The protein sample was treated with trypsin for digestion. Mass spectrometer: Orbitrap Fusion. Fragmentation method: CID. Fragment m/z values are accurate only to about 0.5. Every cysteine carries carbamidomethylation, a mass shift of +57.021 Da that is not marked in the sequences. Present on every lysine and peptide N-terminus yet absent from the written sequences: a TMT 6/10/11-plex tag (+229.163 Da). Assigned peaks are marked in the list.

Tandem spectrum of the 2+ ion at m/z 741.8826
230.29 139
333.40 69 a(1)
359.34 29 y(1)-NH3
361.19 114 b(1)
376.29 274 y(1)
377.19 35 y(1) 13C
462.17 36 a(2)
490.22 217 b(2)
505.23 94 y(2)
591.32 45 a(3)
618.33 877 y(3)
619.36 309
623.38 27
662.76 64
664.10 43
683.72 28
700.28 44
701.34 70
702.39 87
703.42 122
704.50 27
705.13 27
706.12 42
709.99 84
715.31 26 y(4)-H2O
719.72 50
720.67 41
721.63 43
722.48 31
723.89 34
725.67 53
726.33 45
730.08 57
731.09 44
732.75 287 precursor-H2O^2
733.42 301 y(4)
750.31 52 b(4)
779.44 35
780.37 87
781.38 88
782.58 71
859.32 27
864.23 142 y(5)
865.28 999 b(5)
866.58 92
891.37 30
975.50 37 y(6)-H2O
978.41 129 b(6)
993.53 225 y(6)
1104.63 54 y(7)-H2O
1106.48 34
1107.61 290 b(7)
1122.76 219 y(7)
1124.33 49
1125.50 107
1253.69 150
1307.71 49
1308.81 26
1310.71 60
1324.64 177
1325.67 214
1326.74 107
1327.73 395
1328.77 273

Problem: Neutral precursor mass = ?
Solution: From (m/z − 1.00728) × 2 we get 1481.751 Da.

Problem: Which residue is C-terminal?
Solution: K = lysine.

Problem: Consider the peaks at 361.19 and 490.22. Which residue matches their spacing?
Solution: Gap 129.03: glutamate (E), residue mass 129.04.

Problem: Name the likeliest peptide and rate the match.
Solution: MEEMDLEK (secure)

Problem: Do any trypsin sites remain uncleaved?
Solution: No missed cleavages.

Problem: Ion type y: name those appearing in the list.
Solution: y1, y2, y3, y4, y5, y6 and y7.

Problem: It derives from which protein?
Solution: signal-recognition-particle GTPase (PAPYR_2106, A0ABQ8UQT5), residues 305 to 312; it is shared, with other genes numbering 1.

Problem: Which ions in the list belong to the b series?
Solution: b1, b2, b4, b5, b6 and b7.